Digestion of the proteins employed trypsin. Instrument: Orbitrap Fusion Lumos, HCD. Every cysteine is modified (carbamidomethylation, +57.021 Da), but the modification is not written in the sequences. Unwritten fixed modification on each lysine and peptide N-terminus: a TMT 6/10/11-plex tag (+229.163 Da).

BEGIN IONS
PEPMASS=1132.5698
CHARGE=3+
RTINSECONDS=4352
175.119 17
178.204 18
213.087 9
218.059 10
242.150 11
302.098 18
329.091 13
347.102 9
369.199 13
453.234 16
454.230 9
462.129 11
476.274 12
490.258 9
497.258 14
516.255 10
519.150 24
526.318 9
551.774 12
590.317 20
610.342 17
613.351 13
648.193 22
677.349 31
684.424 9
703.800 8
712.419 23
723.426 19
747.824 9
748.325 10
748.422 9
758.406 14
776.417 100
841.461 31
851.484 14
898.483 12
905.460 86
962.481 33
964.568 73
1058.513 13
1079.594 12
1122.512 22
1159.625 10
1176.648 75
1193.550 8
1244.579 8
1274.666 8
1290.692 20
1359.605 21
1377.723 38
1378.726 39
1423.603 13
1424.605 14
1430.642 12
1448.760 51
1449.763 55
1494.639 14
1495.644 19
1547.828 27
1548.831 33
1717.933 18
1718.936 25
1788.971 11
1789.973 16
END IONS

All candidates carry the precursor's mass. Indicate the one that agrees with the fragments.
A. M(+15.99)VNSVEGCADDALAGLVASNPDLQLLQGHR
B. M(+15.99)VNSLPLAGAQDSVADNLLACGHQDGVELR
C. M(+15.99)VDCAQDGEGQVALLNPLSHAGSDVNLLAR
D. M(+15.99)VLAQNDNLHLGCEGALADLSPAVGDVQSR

Option A. b and y ions matched to peaks: 25 for A, 4 for B, 4 for C and 3 for D.

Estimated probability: 0.99
Peak assignments: 776.417 -> b5 | 905.460 -> b6 | 1176.648 -> y10 | 964.568 -> y8 | 1449.763 -> y13 iso1 | 1448.760 -> y13 | 1378.726 -> y12 iso1 | 1377.723 -> y12 | 1548.831 -> y14 iso1 | 962.481 -> b7 | 677.349 -> b4 | 841.461 -> b6-CH4SO | 1547.828 -> y14 | 1718.936 -> y16 iso1 | 712.419 -> b5-CH4SO | 1122.512 -> b8 | 1359.605 -> b11-CH4SO | 1290.692 -> y11 | 590.317 -> b3 | 1495.644 -> b12 iso1 | 723.426 -> y6 | 1717.933 -> y16 | 302.098 -> int ADD | 610.342 -> y5 | 175.119 -> y1 | 1789.973 -> y17 iso1 | 851.484 -> y7 | 497.258 -> y4 | 1494.639 -> b12 | 758.406 -> b5-H2O | 1424.605 -> b11 iso1 | 329.091 -> int EGC-H2O | 613.351 -> b4-CH4SO | 1423.603 -> b11 | 1058.513 -> b8-CH4SO | 369.199 -> y3 | 1079.594 -> y9 | 1430.642 -> b12-CH4SO | 476.274 -> b2 | 898.483 -> b7-CH4SO | 462.129 -> int CADD | 242.150 -> int LQ | 1788.971 -> y17 | 1159.625 -> y10-NH3 | 218.059 -> int GC | 213.087 -> int PD | 526.318 -> b3-CH4SO | 454.230 -> int PDLQ | 748.422 -> a5 | 347.102 -> int EGC | 1193.550 -> b9 | 1244.579 -> b10-CH4SO